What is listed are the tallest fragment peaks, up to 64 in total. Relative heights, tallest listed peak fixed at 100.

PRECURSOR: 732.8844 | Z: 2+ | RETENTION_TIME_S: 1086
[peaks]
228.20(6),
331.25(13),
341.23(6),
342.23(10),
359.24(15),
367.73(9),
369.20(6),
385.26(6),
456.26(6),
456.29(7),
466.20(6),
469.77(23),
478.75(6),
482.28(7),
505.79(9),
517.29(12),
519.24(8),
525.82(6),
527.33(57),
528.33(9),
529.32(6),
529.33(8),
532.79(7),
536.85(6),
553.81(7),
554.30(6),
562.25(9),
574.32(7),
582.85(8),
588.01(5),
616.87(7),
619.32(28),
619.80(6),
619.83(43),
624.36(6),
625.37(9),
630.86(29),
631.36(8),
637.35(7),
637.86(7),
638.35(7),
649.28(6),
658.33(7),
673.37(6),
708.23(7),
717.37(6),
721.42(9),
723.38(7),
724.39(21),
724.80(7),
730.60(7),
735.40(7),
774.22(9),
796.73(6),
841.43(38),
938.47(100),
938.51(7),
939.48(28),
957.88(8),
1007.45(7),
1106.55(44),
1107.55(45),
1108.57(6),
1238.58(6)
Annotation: y4 (519.24) | y7 (841.43) | y8 (938.47) | y8²⁺ (469.77) | y10 (1106.55) | y10²⁺ (553.81) | y11²⁺ (619.32) | b2 (228.20) | b3 (359.24) | b4 (456.29) | b5 (527.33) | b6 (624.36) | b7 (721.42) | b12²⁺ (630.86) | b3-H2O (341.23) | b3-NH3 (342.23) | a3 (331.25) | b5 iso1 (528.33)
Best match: KVMPAPPPKENAW
Conf.: 99%
Modifications: none | Calculated monoisotopic mass: 1463.7595 Da | Precursor error: -3.6 ppm | Intensity explained: 49% | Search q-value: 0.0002 | Protein match: Eukaryotic translation initiation factor 4B (EIF4B, P23588)

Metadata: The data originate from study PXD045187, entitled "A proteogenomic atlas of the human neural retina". Species: Homo sapiens. Sample details: material: neural retina; clinical group: healthy (no visual impairment). The enzyme used for digestion was chymotrypsin. The instrument in this experiment was timsTOF Pro 2. Fragment m/z values are accurate only to about 0.5.